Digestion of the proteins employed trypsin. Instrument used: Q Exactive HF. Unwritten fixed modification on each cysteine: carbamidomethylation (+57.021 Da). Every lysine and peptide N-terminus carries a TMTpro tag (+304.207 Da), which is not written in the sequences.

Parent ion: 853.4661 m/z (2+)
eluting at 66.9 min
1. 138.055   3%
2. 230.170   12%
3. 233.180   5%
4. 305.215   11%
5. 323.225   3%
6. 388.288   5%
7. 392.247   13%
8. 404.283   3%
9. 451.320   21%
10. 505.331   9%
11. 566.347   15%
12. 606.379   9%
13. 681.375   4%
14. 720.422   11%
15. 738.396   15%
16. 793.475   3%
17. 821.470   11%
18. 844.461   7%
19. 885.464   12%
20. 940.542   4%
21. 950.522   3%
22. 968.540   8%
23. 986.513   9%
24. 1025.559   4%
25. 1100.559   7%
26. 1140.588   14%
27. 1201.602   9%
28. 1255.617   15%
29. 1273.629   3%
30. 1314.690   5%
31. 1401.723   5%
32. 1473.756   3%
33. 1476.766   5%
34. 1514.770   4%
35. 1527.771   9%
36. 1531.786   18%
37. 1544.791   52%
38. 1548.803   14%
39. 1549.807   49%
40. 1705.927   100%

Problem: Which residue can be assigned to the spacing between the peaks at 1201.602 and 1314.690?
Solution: Difference 113.088, in line with leucine or isoleucine (L/I) (residue mass 113.084).

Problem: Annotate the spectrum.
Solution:
- 451.320: y1
- 566.347: y2
- 681.375: y3
- 738.396: y4
- 885.464: y5
- 986.513: y6
- 1100.559: y7
- 1201.602: y8
- 1314.690: y9
- 392.247: b1
- 505.331: b2
- 606.379: b3
- 720.422: b4
- 821.470: b5
- 968.540: b6
- 1025.559: b7
- 1140.588: b8
- 1255.617: b9
- 950.522: b6-H2O
- 793.475: a5
- 940.542: a6
- 844.461: p-H2O^2+
- 1705.927: p
- 305.215: cleaved tag

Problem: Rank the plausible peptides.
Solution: SLTNTFGDDK [secure, 99%]